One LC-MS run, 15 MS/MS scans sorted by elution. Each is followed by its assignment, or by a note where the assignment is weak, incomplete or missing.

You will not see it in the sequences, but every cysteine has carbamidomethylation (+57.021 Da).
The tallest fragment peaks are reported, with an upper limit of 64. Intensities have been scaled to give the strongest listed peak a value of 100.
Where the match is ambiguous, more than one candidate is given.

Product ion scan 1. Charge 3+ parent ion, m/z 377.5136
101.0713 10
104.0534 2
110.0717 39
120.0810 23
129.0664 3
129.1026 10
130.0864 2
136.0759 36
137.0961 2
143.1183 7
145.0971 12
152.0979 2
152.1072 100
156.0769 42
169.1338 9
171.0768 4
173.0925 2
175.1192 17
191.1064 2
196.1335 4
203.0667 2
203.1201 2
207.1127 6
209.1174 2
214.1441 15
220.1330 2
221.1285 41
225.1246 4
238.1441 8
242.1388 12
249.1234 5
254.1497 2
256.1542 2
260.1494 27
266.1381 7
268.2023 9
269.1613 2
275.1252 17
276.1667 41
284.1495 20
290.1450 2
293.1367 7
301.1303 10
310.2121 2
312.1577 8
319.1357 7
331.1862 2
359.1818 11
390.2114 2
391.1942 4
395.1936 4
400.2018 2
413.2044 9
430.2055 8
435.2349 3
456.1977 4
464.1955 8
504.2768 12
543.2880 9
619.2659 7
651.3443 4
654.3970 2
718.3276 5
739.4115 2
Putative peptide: unassigned

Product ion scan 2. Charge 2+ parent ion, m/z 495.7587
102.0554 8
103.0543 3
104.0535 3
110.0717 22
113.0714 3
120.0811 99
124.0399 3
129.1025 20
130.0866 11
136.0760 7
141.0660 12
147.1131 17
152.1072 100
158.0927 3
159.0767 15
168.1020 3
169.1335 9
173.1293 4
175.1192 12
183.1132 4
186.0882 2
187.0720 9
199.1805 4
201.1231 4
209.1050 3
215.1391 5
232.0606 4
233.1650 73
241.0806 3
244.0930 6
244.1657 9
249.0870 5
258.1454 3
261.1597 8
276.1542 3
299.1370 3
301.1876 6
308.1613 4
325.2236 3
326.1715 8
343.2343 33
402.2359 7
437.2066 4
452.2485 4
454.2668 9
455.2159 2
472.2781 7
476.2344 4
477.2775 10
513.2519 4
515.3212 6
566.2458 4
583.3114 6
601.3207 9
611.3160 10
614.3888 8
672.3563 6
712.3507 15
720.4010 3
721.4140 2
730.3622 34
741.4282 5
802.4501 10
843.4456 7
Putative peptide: FIEEEK[+68.0262]K
Match confidence: 98%
Annotated peaks:
102.0554 8 imm(E)
103.0543 3 unknown
104.0535 3 unknown
110.0717 22 unknown
113.0714 3 unknown
120.0811 99 imm(F)
124.0399 3 unknown
129.1025 20 y1-H2O
130.0866 11 y1-NH3
136.0760 7 unknown
141.0660 12 unknown
147.1131 17 y1
152.1072 100 unknown
158.0927 3 unknown
159.0767 15 unknown
168.1020 3 unknown
169.1335 9 unknown
173.1293 4 unknown
175.1192 12 unknown
183.1132 4 unknown
186.0882 2 unknown
187.0720 9 unknown
199.1805 4 unknown
201.1231 4 unknown
209.1050 3 unknown
215.1391 5 unknown
232.0606 4 unknown
233.1650 73 a2
241.0806 3 unknown
244.0930 6 unknown
244.1657 9 unknown
249.0870 5 unknown
258.1454 3 unknown
261.1597 8 b2
276.1542 3 unknown
299.1370 3 unknown
301.1876 6 unknown
308.1613 4 int. EK[+68.0262]-H2O
325.2236 3 y2-H2O
326.1715 8 int. EK[+68.0262]
343.2343 33 y2
402.2359 7 unknown
437.2066 4 int. EEK[+68.0262]-H2O
452.2485 4 unknown
454.2668 9 y3-H2O
455.2159 2 int. EEK[+68.0262]
472.2781 7 y3
476.2344 4 unknown
477.2775 10 unknown
513.2519 4 unknown
515.3212 6 unknown
566.2458 4 unknown
583.3114 6 y4-H2O
601.3207 9 y4
611.3160 10 unknown
614.3888 8 unknown
672.3563 6 unknown
712.3507 15 y5-H2O
720.4010 3 unknown
721.4140 2 unknown
730.3622 34 y5
741.4282 5 unknown
802.4501 10 unknown
843.4456 7 y6

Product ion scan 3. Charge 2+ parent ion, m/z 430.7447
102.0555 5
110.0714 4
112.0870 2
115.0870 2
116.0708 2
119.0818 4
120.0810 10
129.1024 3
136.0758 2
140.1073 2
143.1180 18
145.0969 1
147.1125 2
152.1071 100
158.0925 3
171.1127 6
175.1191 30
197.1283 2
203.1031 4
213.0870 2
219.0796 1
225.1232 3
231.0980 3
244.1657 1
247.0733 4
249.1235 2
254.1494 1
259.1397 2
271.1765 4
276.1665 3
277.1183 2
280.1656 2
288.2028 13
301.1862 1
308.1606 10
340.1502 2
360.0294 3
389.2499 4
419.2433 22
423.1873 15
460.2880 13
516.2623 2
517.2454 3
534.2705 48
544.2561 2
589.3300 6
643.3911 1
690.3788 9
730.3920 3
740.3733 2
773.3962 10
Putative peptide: GLTEALTR
Match confidence: 98%
Annotated peaks:
102.0555 5 imm(E)
110.0714 4 unknown
112.0870 2 imm(R-NH3)
115.0870 2 unknown
116.0708 2 unknown
119.0818 4 unknown
120.0810 10 unknown
129.1024 3 unknown
136.0758 2 unknown
140.1073 2 unknown
143.1180 18 a2
145.0969 1 unknown
147.1125 2 unknown
152.1071 100 unknown
158.0925 3 y1-NH3
171.1127 6 b2
175.1191 30 y1
197.1283 2 unknown
203.1031 4 unknown
213.0870 2 unknown
219.0796 1 unknown
225.1232 3 unknown
231.0980 3 unknown
244.1657 1 a3
247.0733 4 unknown
249.1235 2 unknown
254.1494 1 b3-H2O
259.1397 2 y2-NH3
271.1765 4 unknown
276.1665 3 y2
277.1183 2 unknown
280.1656 2 unknown
288.2028 13 unknown
301.1862 1 unknown
308.1606 10 unknown
340.1502 2 unknown
360.0294 3 unknown
389.2499 4 y3
419.2433 22 unknown
423.1873 15 unknown
460.2880 13 y4
516.2623 2 unknown
517.2454 3 unknown
534.2705 48 unknown
544.2561 2 unknown
589.3300 6 y5
643.3911 1 unknown
690.3788 9 y6
730.3920 3 unknown
740.3733 2 unknown
773.3962 10 unknown

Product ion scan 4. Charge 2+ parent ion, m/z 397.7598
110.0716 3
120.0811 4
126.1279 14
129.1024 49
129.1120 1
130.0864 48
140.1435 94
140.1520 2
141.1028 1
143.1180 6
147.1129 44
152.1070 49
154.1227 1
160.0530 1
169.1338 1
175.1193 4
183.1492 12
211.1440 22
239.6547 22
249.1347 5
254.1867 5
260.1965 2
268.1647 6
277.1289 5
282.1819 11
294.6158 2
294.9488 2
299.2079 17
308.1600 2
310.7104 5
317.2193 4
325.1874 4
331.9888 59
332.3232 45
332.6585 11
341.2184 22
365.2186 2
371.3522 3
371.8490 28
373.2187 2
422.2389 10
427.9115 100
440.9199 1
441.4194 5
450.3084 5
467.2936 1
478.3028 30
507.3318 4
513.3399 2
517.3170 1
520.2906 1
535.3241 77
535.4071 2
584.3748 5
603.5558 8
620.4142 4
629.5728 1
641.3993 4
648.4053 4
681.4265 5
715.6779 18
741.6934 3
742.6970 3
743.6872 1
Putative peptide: [+42.0106]-PKPGILK
Match confidence: 65%
Annotated peaks:
110.0716 3 unknown
120.0811 4 unknown
126.1279 14 unknown
129.1024 49 y1-H2O
129.1120 1 unknown
130.0864 48 y1-NH3
140.1435 94 unknown
140.1520 2 unknown
141.1028 1 unknown
143.1180 6 unknown
147.1129 44 y1
152.1070 49 unknown
154.1227 1 unknown
160.0530 1 unknown
169.1338 1 unknown
175.1193 4 unknown
183.1492 12 unknown
211.1440 22 unknown
239.6547 22 unknown
249.1347 5 unknown
254.1867 5 unknown
260.1965 2 y2
268.1647 6 b2
277.1289 5 unknown
282.1819 11 unknown
294.6158 2 unknown
294.9488 2 unknown
299.2079 17 unknown
308.1600 2 unknown
310.7104 5 unknown
317.2193 4 unknown
325.1874 4 unknown
331.9888 59 unknown
332.3232 45 unknown
332.6585 11 unknown
341.2184 22 unknown
365.2186 2 b3
371.3522 3 unknown
371.8490 28 unknown
373.2187 2 unknown
422.2389 10 b4
427.9115 100 unknown
440.9199 1 unknown
441.4194 5 unknown
450.3084 5 unknown
467.2936 1 unknown
478.3028 30 unknown
507.3318 4 a5
513.3399 2 unknown
517.3170 1 b5-H2O
520.2906 1 unknown
535.3241 77 b5
535.4071 2 unknown
584.3748 5 unknown
603.5558 8 unknown
620.4142 4 a6
629.5728 1 unknown
641.3993 4 unknown
648.4053 4 b6
681.4265 5 unknown
715.6779 18 unknown
741.6934 3 unknown
742.6970 3 unknown
743.6872 1 unknown

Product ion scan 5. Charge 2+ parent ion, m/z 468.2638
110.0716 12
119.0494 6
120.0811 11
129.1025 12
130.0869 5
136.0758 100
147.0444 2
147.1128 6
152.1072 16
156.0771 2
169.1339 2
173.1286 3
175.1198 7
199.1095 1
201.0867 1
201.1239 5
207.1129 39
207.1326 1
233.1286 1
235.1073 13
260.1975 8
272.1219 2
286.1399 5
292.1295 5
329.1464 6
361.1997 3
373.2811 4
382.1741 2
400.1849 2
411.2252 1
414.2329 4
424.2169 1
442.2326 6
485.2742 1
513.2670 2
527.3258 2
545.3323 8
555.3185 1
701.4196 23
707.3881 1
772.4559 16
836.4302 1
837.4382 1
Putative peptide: YAGVGDIIK
Match confidence: 98%
Annotated peaks:
110.0716 12 unknown
119.0494 6 unknown
120.0811 11 unknown
129.1025 12 y1-H2O
130.0869 5 y1-NH3
136.0758 100 imm(Y)
147.0444 2 unknown
147.1128 6 y1
152.1072 16 unknown
156.0771 2 unknown
169.1339 2 unknown
173.1286 3 unknown
175.1198 7 unknown
199.1095 1 unknown
201.0867 1 unknown
201.1239 5 unknown
207.1129 39 a2
207.1326 1 unknown
233.1286 1 unknown
235.1073 13 b2
260.1975 8 y2
272.1219 2 int. VGD
286.1399 5 int. GDI
292.1295 5 b3
329.1464 6 int. GVGD
361.1997 3 unknown
373.2811 4 y3
382.1741 2 unknown
400.1849 2 unknown
411.2252 1 unknown
414.2329 4 unknown
424.2169 1 unknown
442.2326 6 unknown
485.2742 1 unknown
513.2670 2 unknown
527.3258 2 unknown
545.3323 8 y5
555.3185 1 unknown
701.4196 23 y7
707.3881 1 unknown
772.4559 16 y8
836.4302 1 unknown
837.4382 1 unknown

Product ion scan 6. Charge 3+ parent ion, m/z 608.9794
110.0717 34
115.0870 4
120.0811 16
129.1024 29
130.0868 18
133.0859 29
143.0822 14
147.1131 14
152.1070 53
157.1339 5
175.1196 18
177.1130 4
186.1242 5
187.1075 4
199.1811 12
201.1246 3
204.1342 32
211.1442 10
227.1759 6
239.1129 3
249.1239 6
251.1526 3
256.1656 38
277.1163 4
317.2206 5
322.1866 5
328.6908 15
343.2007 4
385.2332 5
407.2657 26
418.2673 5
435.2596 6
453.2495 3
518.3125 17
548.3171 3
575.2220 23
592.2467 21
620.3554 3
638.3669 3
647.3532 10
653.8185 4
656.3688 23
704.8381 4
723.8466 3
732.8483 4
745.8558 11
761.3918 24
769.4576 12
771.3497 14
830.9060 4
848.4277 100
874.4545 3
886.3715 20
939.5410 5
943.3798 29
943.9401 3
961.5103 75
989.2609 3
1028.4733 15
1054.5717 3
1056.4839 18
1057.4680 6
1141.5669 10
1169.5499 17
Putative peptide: no confident match

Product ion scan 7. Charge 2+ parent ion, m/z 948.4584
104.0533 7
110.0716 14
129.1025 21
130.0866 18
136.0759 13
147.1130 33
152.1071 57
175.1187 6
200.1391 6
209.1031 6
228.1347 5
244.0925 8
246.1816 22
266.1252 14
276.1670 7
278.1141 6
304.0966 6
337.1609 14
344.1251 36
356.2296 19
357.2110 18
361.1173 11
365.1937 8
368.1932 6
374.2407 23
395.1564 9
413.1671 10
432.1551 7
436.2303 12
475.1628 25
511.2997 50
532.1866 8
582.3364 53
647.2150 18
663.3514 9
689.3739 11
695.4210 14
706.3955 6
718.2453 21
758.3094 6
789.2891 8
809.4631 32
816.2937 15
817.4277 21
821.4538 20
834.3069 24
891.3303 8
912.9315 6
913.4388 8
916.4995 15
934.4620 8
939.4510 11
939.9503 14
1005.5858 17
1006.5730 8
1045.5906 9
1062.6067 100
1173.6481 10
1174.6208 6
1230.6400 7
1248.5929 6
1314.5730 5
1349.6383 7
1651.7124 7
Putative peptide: unknown

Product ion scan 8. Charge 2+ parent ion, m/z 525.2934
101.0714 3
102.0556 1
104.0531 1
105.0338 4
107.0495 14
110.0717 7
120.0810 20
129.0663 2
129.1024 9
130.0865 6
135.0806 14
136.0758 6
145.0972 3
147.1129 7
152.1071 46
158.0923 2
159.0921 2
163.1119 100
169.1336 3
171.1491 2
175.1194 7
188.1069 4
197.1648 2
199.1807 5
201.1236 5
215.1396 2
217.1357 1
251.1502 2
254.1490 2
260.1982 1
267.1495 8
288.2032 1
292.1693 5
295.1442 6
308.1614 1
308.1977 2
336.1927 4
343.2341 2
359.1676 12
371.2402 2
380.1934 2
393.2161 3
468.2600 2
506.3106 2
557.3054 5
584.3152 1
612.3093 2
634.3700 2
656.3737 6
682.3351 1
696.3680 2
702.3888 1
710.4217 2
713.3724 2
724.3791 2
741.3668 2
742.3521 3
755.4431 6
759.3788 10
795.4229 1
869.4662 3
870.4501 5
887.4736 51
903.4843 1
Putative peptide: FFVVGEK[+68.0262]R
Match confidence: 80%
Annotated peaks:
101.0714 3 unknown
102.0556 1 imm(E)
104.0531 1 unknown
105.0338 4 unknown
107.0495 14 unknown
110.0717 7 unknown
120.0810 20 imm(F)
129.0663 2 unknown
129.1024 9 unknown
130.0865 6 unknown
135.0806 14 unknown
136.0758 6 unknown
145.0972 3 unknown
147.1129 7 unknown
152.1071 46 unknown
158.0923 2 y1-NH3
159.0921 2 unknown
163.1119 100 unknown
169.1336 3 unknown
171.1491 2 unknown
175.1194 7 y1
188.1069 4 unknown
197.1648 2 unknown
199.1807 5 unknown
201.1236 5 unknown
215.1396 2 unknown
217.1357 1 unknown
251.1502 2 unknown
254.1490 2 unknown
260.1982 1 unknown
267.1495 8 a2
288.2032 1 unknown
292.1693 5 unknown
295.1442 6 b2
308.1614 1 unknown
308.1977 2 unknown
336.1927 4 unknown
343.2341 2 unknown
359.1676 12 unknown
371.2402 2 y2
380.1934 2 unknown
393.2161 3 unknown
468.2600 2 unknown
506.3106 2 unknown
557.3054 5 y4
584.3152 1 unknown
612.3093 2 unknown
634.3700 2 unknown
656.3737 6 y5
682.3351 1 unknown
696.3680 2 unknown
702.3888 1 unknown
710.4217 2 unknown
713.3724 2 unknown
724.3791 2 unknown
741.3668 2 unknown
742.3521 3 unknown
755.4431 6 y6
759.3788 10 unknown
795.4229 1 unknown
869.4662 3 unknown
870.4501 5 unknown
887.4736 51 unknown
903.4843 1 unknown

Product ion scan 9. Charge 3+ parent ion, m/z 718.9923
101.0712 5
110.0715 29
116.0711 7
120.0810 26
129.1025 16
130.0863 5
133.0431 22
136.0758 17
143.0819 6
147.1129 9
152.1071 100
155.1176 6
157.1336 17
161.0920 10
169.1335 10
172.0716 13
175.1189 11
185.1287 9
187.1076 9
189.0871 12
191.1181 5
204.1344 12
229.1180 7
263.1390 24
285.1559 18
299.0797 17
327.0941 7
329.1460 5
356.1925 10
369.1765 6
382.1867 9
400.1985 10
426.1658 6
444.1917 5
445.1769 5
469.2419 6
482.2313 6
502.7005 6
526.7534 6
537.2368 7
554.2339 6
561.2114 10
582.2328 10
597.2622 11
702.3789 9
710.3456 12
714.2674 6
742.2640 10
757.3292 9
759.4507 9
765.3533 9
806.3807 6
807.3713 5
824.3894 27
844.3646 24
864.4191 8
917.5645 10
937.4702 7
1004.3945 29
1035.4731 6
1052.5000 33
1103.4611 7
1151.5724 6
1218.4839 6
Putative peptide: unidentified

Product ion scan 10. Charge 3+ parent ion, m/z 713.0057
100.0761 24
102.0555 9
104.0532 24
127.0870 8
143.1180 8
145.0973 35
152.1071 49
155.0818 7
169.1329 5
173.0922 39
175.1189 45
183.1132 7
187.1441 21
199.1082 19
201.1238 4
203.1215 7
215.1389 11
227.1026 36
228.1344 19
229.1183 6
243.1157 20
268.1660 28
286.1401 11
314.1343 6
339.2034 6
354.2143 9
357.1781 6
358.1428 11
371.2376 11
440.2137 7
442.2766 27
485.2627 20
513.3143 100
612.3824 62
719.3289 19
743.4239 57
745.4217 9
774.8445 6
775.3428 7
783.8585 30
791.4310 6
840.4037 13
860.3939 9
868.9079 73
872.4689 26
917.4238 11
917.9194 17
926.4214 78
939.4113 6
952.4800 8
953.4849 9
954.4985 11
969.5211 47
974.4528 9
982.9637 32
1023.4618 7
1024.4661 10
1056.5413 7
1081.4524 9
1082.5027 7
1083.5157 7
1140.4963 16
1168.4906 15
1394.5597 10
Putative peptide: unassigned

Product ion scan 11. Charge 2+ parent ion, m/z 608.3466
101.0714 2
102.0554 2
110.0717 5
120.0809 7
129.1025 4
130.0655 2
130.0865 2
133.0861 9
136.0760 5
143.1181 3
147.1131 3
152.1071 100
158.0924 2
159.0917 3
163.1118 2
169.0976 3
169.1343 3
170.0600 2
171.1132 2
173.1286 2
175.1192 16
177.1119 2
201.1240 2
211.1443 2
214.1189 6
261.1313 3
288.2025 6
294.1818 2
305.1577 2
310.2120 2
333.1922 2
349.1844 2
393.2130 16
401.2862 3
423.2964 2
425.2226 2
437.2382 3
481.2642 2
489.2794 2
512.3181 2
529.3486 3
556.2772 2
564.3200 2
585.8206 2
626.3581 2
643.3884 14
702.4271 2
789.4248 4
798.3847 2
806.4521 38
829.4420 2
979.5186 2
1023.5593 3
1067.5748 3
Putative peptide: unidentified

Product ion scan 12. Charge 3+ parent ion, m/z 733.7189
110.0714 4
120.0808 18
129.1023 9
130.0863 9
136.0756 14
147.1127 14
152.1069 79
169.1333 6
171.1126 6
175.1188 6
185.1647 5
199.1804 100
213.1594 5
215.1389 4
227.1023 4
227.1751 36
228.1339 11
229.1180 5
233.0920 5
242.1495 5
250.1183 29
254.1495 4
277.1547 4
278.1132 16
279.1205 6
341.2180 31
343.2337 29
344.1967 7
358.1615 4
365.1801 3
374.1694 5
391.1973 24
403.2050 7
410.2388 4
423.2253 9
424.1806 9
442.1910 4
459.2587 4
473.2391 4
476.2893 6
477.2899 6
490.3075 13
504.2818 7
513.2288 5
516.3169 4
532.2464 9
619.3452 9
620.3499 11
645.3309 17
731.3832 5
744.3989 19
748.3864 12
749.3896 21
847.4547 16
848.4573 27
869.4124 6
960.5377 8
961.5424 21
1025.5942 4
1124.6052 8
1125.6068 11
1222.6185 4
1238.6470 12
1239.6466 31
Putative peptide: LGAFSVVEGK[+68.0262]ADNVVLENGGR
Match confidence: 90%
Annotated peaks:
110.0714 4 unknown
120.0808 18 imm(F)
129.1023 9 unknown
130.0863 9 unknown
136.0756 14 unknown
147.1127 14 unknown
152.1069 79 unknown
169.1333 6 unknown
171.1126 6 b2
175.1188 6 y1
185.1647 5 unknown
199.1804 100 unknown
213.1594 5 unknown
215.1389 4 unknown
227.1023 4 unknown
227.1751 36 unknown
228.1339 11 unknown
229.1180 5 unknown
233.0920 5 unknown
242.1495 5 b3
250.1183 29 unknown
254.1495 4 unknown
277.1547 4 unknown
278.1132 16 unknown
279.1205 6 unknown
341.2180 31 unknown
343.2337 29 unknown
344.1967 7 unknown
358.1615 4 unknown
365.1801 3 unknown
374.1694 5 unknown
391.1973 24 unknown
403.2050 7 y4
410.2388 4 unknown
423.2253 9 unknown
424.1806 9 unknown
442.1910 4 unknown
459.2587 4 unknown
473.2391 4 unknown
476.2893 6 unknown
477.2899 6 unknown
490.3075 13 unknown
504.2818 7 unknown
513.2288 5 unknown
516.3169 4 unknown
532.2464 9 y5
619.3452 9 unknown
620.3499 11 unknown
645.3309 17 y6
731.3832 5 unknown
744.3989 19 y7
748.3864 12 unknown
749.3896 21 unknown
847.4547 16 unknown
848.4573 27 unknown
869.4124 6 unknown
960.5377 8 unknown
961.5424 21 unknown
1025.5942 4 unknown
1124.6052 8 unknown
1125.6068 11 unknown
1222.6185 4 unknown
1238.6470 12 unknown
1239.6466 31 unknown

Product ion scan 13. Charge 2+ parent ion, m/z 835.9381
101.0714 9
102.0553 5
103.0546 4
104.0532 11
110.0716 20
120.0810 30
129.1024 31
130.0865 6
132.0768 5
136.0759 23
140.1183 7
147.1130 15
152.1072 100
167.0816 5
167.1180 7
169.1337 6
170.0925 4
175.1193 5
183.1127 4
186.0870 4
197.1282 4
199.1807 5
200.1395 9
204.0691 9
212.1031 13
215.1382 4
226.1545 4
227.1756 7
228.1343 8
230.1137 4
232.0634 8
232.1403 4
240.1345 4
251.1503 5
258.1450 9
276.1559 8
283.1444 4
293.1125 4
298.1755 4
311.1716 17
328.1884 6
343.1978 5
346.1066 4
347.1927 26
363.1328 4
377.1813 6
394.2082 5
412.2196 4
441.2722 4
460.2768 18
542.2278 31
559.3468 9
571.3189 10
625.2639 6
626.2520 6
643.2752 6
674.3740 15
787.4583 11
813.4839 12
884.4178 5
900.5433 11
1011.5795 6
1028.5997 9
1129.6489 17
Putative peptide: no reliable match

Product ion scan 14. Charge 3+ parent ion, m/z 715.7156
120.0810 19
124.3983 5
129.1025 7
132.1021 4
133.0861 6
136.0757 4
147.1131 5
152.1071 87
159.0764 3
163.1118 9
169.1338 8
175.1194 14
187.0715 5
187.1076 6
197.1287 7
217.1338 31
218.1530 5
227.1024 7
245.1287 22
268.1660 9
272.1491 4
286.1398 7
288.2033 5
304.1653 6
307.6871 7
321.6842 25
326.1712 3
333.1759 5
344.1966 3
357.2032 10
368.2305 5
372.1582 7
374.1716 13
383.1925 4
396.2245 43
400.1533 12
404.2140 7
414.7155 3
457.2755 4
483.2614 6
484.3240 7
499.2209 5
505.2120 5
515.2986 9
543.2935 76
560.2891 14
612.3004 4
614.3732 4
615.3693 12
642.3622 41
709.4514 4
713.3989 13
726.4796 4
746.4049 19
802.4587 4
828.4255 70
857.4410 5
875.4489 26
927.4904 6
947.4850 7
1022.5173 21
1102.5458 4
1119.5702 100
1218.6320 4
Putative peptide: unassigned

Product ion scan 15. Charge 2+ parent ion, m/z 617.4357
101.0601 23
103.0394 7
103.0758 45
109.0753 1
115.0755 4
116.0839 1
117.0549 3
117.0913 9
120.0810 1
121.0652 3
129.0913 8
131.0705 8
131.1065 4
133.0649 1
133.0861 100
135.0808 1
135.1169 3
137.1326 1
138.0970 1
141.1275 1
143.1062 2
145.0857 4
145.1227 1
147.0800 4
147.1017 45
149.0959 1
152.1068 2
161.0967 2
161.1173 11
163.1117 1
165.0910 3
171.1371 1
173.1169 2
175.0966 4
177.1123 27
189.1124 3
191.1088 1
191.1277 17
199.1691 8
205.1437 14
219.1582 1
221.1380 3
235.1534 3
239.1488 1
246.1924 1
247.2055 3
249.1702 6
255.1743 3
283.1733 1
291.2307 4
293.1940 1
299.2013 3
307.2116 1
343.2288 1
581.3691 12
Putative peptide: no confident match

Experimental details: The sample under study is from Escherichia coli. Sample details: material: whole-cell protein; genotype: wild type; extract: crotonyl-lysine peptide enrichment. The peptides come from proteins digested with trypsin. The spectra come from Q Exactive, and fragmentation was by HCD.